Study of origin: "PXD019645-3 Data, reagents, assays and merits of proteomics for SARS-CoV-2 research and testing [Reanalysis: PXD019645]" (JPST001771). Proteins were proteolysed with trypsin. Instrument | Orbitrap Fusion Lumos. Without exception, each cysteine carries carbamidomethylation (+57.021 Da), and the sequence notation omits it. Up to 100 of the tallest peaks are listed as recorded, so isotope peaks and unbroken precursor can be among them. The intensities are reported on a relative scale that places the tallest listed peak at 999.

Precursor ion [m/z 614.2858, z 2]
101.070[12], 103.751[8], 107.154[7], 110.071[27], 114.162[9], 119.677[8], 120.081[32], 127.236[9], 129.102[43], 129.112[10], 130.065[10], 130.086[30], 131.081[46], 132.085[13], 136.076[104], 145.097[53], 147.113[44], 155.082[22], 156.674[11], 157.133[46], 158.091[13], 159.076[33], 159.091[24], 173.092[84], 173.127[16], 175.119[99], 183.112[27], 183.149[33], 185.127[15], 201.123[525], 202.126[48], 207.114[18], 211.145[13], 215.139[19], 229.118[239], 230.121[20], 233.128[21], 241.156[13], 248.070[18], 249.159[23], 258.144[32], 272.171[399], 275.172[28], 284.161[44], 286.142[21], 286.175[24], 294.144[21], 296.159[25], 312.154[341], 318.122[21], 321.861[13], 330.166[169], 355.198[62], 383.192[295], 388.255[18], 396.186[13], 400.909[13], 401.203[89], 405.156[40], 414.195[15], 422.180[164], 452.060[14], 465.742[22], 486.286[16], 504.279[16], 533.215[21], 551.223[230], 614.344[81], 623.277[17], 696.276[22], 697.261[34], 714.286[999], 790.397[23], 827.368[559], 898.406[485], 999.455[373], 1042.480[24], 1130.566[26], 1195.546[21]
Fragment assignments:
714.286,y5
827.368,y6
201.123,a2
898.406,y7
999.455,y8
312.154,b3-H2O
383.192,b4-H2O
229.118,b2
551.223,y4
330.166,b3
422.180,y3
136.076,imm. Y
175.119,y1
401.203,b4
173.092,internal TA
145.097,internal TA-CO
202.126,a2 iso1
157.133,internal AI-CO
405.156,y3-NH3
697.261,y5-NH3
286.175,internal LTA
155.082,internal TA-H2O
696.276,y5-H2O
318.122,y2-NH3
533.215,y4-H2O
230.121,b2 iso1
215.139,internal LT
248.070,internal SC
185.127,internal AI
158.091,y1-NH3
129.112,imm. R
Likeliest peptide: DLTAIYESCR
Est. probability: 0.99
Calculated mass: 1226.5601 Da | Backbone bonds with an ion: 7 of 9 | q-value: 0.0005 | Observed mass: 1226.557 Da | Residues whose order the peaks leave open: D1-L2, S8-C9